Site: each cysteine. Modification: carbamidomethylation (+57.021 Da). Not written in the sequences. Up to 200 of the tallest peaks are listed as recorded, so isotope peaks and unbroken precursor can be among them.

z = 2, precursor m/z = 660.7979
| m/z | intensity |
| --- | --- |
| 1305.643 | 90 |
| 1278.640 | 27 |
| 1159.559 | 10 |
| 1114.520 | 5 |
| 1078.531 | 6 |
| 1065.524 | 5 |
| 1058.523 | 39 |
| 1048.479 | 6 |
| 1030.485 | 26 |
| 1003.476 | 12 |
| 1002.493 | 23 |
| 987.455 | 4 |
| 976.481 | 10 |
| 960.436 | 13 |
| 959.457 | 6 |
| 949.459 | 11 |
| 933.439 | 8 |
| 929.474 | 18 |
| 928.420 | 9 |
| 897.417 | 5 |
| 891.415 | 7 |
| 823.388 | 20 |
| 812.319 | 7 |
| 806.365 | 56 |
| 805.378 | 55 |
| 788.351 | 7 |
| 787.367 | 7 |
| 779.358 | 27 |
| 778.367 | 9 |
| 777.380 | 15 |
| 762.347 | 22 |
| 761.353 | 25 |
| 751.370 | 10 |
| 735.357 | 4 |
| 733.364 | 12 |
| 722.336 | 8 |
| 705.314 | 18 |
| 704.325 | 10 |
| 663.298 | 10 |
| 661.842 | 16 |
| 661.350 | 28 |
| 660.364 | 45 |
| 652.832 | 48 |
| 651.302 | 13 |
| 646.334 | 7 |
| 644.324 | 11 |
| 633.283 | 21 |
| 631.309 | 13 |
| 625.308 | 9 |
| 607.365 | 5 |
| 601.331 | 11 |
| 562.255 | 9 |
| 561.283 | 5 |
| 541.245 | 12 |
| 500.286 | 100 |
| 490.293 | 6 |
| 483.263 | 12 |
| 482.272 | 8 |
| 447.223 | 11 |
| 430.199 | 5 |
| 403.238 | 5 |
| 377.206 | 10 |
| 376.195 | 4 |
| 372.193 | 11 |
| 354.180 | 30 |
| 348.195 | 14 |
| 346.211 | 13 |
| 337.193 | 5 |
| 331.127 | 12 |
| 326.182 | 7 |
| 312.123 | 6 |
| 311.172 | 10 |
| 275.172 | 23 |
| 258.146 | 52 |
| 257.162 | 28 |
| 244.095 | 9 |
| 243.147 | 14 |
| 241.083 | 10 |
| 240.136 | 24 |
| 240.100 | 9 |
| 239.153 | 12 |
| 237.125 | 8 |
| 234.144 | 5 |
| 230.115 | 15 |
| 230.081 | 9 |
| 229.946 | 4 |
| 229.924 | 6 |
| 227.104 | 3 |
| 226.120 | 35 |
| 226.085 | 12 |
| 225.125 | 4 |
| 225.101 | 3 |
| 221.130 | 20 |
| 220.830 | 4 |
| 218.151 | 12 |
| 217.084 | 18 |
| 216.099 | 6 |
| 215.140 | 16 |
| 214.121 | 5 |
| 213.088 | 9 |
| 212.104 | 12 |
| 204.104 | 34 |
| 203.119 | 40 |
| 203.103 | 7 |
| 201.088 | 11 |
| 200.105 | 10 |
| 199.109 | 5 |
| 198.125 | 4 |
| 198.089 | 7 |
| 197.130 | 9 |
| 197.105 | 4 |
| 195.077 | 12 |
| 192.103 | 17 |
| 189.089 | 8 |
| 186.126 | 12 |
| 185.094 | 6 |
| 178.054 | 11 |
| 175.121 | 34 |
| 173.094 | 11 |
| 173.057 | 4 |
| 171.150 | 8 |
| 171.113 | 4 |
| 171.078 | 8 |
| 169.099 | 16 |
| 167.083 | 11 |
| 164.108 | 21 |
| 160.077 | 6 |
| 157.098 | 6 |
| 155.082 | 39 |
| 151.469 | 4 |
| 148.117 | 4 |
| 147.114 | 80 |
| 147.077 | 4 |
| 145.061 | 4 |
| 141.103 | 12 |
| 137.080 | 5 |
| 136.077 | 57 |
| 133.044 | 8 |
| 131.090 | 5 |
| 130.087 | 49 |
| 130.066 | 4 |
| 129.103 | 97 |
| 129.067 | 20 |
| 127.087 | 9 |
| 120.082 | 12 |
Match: TDNVEVTDGENK, good
Modified residues: none
Formula: C52H85N15O25
Monoisotopic mass: 1319.5841 Da
Mass error: -2.2 ppm
Backbone bonds with an ion: 7 of 11
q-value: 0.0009
From protein: PHD finger protein 3 (PHF3, Q92576)
Precursor neutral mass: 1319.581 Da
Fragment matches: y1-H2O 129.103 | y1 147.114 | y1-NH3 130.087 | b2 217.084 | y2-H2O 243.147 | b3 331.127 | y3-H2O 372.193 | y4 447.223 | y6 663.298 | y5 562.255 | a2 189.089 | y8 891.415 | b4 430.199 | y1-NH3 isotope 131.090 | y1 isotope 148.117

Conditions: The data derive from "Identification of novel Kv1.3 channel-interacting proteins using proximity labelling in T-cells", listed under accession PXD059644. Origin (species): Homo sapiens. Sample conditions: strain: Jurkat clone E6-1; material: cells; medium: RPMI-1640 with 10% FBS. Proteins were proteolysed with trypsin. Mass spectrometer used: Q Exactive. The peak lists were processed by MaxQuant, which moves fragments of known charge to their 1+ m/z.